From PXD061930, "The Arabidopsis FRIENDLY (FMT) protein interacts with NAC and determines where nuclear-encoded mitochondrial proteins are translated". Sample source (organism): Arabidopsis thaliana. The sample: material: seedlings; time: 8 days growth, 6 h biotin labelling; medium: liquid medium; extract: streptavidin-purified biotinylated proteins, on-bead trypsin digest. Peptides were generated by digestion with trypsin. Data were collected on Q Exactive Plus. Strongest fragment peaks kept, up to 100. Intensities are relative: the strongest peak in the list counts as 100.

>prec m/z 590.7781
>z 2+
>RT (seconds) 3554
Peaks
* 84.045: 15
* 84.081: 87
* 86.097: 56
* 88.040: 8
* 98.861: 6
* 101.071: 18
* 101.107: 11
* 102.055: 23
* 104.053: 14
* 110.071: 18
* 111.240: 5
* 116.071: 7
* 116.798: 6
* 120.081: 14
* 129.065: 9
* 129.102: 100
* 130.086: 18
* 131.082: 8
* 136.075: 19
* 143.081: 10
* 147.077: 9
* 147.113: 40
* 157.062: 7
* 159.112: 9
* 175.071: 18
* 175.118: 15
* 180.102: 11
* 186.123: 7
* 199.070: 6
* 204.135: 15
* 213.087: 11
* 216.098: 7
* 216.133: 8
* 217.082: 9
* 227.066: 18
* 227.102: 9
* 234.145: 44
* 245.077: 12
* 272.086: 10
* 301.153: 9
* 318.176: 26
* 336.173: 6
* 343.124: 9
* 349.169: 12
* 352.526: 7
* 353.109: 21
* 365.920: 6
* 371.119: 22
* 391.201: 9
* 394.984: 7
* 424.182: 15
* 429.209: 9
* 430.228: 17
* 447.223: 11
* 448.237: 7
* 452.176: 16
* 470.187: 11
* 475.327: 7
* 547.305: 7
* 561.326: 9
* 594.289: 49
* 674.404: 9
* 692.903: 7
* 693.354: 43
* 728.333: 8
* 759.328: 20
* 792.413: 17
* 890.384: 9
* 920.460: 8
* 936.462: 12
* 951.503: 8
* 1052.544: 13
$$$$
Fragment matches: 147.113 [y1+ +K], 204.135 [y2+ +G], 318.176 [y3+ +N], 447.223 [y4+ +E], 594.289 [y5+ +F], 693.354 [y6+ +V], 792.413 [y7+ +V], 936.462 [y9+ +GS], 245.077 [b2+ +ED], 129.102 [y1-H2O+], 130.086 [y1-NH3+], 186.123 [y2-H2O+], 301.153 [y3-NH3+], 429.209 [y4-H2O+], 227.066 [b2-H2O+], 371.119 [b4-H2O+], 470.187 [b5-H2O+], 102.055 [a1+], 217.082 [a2+], 84.045 [Imm-E-H2O], 84.081 [Imm-K-NH3], 88.040 [Imm-D], 101.107 [Imm-K], 120.081 [Imm-F]
Peptide: EDGSVVFENGK
ID confidence: secure
Mods: none
Formula: C50H77N13O20
Precursor error: +0.7 ppm
Share of listed intensity explained: 50%
Backbone bonds with an ion: 8 of 10
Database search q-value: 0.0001
Order not fixed by the main ion series: E1-D2, G3-S4